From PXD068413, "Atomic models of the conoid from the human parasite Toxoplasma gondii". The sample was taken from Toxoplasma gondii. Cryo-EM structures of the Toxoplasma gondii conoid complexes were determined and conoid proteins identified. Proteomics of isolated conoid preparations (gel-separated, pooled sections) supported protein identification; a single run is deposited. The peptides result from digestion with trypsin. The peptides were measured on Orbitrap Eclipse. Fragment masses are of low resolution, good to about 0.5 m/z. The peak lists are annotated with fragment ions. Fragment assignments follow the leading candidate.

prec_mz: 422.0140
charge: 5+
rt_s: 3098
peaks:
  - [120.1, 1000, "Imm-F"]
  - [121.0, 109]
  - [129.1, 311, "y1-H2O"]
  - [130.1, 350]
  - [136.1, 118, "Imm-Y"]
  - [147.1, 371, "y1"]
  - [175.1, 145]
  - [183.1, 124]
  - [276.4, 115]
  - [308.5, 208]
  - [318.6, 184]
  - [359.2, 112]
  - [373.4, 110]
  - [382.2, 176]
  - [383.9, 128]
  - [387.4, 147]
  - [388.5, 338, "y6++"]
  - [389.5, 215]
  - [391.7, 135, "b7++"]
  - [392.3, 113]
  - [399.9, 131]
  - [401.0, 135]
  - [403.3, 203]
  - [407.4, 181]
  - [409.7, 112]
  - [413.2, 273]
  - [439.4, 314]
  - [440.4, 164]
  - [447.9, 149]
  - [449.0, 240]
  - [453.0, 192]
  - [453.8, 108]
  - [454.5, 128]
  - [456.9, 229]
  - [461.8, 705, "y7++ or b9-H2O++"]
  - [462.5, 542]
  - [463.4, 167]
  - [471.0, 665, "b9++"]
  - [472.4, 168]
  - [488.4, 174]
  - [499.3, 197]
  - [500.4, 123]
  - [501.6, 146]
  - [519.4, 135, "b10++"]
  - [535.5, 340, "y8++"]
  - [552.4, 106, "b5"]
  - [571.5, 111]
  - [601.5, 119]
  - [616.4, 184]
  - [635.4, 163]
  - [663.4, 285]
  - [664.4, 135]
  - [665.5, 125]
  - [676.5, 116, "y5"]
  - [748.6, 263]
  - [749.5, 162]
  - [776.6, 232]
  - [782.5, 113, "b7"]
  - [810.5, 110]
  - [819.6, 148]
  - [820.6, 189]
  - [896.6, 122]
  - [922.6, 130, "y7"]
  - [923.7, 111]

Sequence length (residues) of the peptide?
18 residues in total.

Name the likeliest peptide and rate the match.
NGDKHDDGTPFFVRPYIK
Certainty: 99%